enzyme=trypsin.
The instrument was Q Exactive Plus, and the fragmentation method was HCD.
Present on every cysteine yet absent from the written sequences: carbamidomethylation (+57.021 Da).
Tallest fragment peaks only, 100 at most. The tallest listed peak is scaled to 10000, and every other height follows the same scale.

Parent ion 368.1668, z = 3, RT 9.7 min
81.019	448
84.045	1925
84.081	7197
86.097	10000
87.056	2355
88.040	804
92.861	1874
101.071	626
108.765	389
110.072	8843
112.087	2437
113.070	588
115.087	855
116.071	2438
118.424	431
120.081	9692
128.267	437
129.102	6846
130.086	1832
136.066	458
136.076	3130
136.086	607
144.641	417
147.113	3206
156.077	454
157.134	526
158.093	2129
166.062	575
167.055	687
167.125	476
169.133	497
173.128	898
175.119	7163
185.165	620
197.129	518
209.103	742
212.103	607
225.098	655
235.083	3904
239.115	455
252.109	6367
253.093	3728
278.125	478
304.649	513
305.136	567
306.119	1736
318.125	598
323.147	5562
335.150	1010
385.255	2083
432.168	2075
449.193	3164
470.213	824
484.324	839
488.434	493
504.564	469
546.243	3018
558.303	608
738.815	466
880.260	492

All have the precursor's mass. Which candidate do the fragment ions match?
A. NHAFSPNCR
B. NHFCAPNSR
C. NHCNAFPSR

A, sequence NHAFSPNCR. A count of matched b and y ions gives 8 for A, 2 for B and 2 for C.

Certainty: 99%
Fragment assignments: 87.06 = a1, 110.07 = Imm-H, 112.09 = Imm-R-NH3, 120.08 = Imm-F, 158.09 = y1-NH3, 175.12 = y1, 209.10 = internal HA, 212.10 = internal PN, 225.10 = y3 2+, 235.08 = b2-NH3, 252.11 = b2, 305.14 = b3-H2O, 306.12 = b3-NH3, 318.13 = y2-NH3, 323.15 = b3, 335.15 = y2, 432.17 = y3-NH3, 449.19 = y3, 470.21 = b4, 546.24 = y4